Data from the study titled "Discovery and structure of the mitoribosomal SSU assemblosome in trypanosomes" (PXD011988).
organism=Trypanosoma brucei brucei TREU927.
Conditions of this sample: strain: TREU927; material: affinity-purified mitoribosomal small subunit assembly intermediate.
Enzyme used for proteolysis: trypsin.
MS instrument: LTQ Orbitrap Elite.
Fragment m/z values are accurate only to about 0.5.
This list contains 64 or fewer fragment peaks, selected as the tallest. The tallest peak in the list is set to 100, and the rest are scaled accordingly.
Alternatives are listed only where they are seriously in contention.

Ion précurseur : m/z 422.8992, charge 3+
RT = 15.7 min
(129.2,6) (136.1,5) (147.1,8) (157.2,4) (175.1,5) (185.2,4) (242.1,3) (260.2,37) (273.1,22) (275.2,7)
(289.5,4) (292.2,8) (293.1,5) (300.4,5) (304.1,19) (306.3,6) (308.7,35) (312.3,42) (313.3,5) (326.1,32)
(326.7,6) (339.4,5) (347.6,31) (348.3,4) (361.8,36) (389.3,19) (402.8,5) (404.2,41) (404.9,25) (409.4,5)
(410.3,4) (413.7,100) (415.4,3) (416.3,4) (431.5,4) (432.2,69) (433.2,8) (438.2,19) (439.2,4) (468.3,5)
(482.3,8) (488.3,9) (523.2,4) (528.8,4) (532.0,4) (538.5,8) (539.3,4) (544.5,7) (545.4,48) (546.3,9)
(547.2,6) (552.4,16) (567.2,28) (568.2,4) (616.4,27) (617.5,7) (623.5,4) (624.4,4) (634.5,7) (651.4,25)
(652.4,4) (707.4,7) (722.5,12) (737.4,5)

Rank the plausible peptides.
YKPYVALQER
Estimated probability: 0.99

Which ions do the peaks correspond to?
157.2 y(1)-H2O+; 175.1 y(1)+; 292.2 b(2)+; 304.1 y(2)+; 308.7 y(5)++; 326.1 b(5)++; 361.8 b(6)++; 389.3 b(3)+; 432.2 y(3)+; 433.2 y(3)+ isotope; 482.3 b(8)++; 488.3 y(8)++; 545.4 y(4)+; 546.3 y(4)+ isotope; 552.4 b(4)+ or y(9)++; 616.4 y(5)+; 617.5 y(5)+ isotope; 651.4 b(5)+; 652.4 b(5)+ isotope; 722.5 b(6)+